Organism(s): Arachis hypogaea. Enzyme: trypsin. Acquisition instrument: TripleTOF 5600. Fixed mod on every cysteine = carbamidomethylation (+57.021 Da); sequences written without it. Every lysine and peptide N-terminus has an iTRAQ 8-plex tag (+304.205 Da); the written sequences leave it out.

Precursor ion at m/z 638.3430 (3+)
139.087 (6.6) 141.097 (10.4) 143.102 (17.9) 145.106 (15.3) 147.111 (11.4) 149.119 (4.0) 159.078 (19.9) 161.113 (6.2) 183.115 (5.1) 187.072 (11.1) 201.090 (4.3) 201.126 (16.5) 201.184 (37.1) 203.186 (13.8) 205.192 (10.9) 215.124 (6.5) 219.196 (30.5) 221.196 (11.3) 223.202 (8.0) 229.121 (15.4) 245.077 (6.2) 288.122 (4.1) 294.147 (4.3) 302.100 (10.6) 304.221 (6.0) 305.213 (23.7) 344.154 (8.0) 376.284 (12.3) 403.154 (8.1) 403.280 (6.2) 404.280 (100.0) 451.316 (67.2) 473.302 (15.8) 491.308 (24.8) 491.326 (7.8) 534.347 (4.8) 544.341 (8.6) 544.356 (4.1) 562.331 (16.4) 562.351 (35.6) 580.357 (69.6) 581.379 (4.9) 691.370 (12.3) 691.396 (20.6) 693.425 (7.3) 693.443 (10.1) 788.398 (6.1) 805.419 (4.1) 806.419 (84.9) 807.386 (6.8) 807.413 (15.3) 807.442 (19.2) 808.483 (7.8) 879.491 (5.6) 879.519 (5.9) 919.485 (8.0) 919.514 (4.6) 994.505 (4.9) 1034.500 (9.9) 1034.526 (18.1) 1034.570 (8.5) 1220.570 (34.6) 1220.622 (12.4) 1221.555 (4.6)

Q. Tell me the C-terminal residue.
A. Lysine (K)

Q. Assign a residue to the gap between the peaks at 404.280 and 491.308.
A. They sit 87.028 apart, and that matches serine (S) (residue mass 87.032).

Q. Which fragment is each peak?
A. 451.316 y1 +K | 580.357 y2 +E | 693.443 y3 +L | 808.483 y4 +D | 879.519 y5 +A | 404.280 b1 +V | 491.308 b2 +S | 562.351 b3 +A | 691.396 b4 +E | 806.419 b5 +D | 919.514 b6 +L | 1034.526 b7 +D | 1220.570 b9 +AD | 473.302 b2-H2O | 544.341 b3-H2O | 788.398 b5-H2O | 376.284 a1 | 534.347 a3 | 187.072 int DA | 245.077 int ED | 305.213 whole tag

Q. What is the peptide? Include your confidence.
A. {"VSAEDLDADLEK": "confident, 99%"}

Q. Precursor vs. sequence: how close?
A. theoretical_mz=638.3490; error=-9.3 ppm.

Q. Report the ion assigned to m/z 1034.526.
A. For m/z 1034.526, the assignment is b7: the first 7 residues (VSAEDLD), charge 1+.